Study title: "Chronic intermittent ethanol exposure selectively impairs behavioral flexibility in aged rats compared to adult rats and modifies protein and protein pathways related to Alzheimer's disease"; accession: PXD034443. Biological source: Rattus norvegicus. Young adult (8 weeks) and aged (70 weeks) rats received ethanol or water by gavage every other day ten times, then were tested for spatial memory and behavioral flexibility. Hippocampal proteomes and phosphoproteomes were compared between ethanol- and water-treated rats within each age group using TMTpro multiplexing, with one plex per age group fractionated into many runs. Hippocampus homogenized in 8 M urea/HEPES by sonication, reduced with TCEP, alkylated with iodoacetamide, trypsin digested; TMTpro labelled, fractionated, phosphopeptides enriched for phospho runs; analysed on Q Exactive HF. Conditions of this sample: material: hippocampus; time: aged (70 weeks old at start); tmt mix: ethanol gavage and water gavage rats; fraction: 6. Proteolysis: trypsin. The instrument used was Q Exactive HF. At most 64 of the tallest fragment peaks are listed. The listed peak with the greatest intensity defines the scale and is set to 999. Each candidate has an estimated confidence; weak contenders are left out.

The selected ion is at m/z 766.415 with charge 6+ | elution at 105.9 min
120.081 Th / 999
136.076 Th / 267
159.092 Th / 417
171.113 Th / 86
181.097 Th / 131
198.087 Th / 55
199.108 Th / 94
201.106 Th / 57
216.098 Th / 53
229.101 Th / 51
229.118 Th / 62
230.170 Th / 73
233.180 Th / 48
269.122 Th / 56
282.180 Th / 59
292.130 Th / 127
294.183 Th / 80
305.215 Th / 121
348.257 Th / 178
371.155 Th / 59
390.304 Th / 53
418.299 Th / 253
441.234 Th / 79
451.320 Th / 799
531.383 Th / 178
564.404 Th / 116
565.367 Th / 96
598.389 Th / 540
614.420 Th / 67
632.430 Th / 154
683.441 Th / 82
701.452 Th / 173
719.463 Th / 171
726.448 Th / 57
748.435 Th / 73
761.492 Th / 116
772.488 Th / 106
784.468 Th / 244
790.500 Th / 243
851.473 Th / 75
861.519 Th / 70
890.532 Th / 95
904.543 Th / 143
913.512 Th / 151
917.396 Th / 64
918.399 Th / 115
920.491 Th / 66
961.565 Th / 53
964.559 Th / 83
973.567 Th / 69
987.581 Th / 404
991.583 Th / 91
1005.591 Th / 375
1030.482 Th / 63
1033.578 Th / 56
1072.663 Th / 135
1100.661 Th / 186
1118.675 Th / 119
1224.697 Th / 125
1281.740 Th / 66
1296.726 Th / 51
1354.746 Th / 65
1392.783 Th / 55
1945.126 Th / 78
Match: [TMTpro]-ILTSANTLYQVIANRPALLDC[Carbamidomethyl]AFFGSPMPTIEWFK[TMTpro] (strong)
PTMs: a TMTpro tag on the N-terminus, carbamidomethylation on C21 and a TMTpro tag on K35
Theoretical neutral mass: 4592.4461 Da
Cleavages seen: 14 of 34
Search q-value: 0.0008
Precursor neutral mass: 4592.446 Da
Order not shown by the fragments: Q10-M28, P29-I31
Fragment assignments: imm(F) at 120.081; imm(Y) at 136.076; imm(W) at 159.092; int. PT-CO at 171.113; int. PT-H2O at 181.097; int. NT-H2O at 198.087; int. PT at 199.108; int. PM-CO at 201.106; int. NT at 216.098; int. PM at 229.101; int. LD at 229.118; int. PAL at 282.180; int. YQ at 292.130; cleaved tag at 305.215; a1 at 390.304; b1 at 418.299; int. PTIE at 441.234; y1 at 451.320; b2 at 531.383; y2 at 598.389; b3-H2O at 614.420; b3 at 632.430; b4-H2O at 701.452; b4 at 719.463; b5-H2O at 772.488; y3 at 784.468; b5 at 790.500; b6 at 904.543; y4 at 913.512; b7-H2O at 987.581; b7 at 1005.591; b8-H2O at 1100.661; b8 at 1118.675; y7 at 1224.697; b9 at 1281.740; b15-H2O at 1945.126